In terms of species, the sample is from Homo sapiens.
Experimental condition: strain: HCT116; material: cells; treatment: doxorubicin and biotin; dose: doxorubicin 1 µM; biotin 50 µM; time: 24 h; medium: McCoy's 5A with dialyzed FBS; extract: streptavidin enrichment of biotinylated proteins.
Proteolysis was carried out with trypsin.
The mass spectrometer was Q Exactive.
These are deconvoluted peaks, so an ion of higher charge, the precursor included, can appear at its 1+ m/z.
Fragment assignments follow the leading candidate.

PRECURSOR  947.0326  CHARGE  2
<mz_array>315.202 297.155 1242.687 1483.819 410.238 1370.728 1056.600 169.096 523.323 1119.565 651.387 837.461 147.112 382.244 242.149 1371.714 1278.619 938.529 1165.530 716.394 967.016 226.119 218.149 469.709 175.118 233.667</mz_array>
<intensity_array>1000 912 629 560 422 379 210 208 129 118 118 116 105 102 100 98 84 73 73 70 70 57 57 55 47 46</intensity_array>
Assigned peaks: y(3) at 315.202, b(3) at 297.155, y(11) at 1242.687, y(13) at 1483.819, b(4) at 410.238, y(12) at 1370.728, y(10) at 1056.600, b(2) at 169.096, b(5) at 523.323, b(6) at 651.387, b(7) at 837.461, y(1) at 147.112, a(4) at 382.244, int QI at 242.149, y(7) at 716.394, y(2) at 218.149
Proposed sequence: PAQILQWQVLSNTVPAK
How sure: almost certain, 99%
Other possibilities: none
Modified residues: none | Molecular formula: C87H141N23O24 | Precursor error: -0.7 ppm | Intensity explained: 88% | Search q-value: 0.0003 | Source protein: Kappa-casein (CSN3, P02668) | Species: Bos taurus | Measured neutral mass: 1892.051 Da | Specificity: one end was not made by the enzyme